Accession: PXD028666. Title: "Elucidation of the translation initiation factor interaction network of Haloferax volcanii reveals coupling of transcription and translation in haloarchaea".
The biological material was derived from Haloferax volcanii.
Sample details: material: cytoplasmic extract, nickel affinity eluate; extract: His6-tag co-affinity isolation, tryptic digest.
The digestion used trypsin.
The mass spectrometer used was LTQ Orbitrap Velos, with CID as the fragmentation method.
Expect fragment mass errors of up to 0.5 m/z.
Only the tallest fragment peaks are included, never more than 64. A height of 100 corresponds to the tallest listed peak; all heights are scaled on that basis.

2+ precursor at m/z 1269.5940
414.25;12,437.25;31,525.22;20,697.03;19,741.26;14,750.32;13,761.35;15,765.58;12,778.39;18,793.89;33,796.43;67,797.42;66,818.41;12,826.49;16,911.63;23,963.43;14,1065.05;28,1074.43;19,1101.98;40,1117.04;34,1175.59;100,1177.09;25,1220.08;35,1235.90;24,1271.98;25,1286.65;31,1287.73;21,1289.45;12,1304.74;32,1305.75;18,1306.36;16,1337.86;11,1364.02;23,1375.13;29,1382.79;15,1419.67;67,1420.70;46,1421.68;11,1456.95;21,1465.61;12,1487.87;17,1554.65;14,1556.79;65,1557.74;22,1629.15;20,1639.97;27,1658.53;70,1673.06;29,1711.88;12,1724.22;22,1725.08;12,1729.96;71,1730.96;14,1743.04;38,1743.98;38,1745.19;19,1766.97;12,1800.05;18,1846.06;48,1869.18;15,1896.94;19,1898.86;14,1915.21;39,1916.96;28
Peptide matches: {"VAQIVLADATHDETYDGSYQGER": 0.90}
Modified residues: none; Elemental formula: C108H164N30O41; Mass error: +2.5 ppm; Share of listed intensity explained: 39%; Bond coverage: 10 of 22; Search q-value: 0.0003; Taxon: Haloferax volcanii; Order not shown by the fragments: A2-L6, A7-T10, S18-R23
Interpreted peaks:
796.43: y7+
911.63: y8+
1074.43: y9+
1175.59: y10+
1220.08: y22++
1304.74: y11+
1305.75: y11+ M+1
1364.02: b13+
1419.67: y12+
1420.70: y12+ M+1
1556.79: y13+
1557.74: y13+ M+1
1711.88: y15-NH3+
1743.04: b16+
1743.98: b16+ M+1
1800.05: b17+
1896.94: y17-H2O+
1915.21: y17+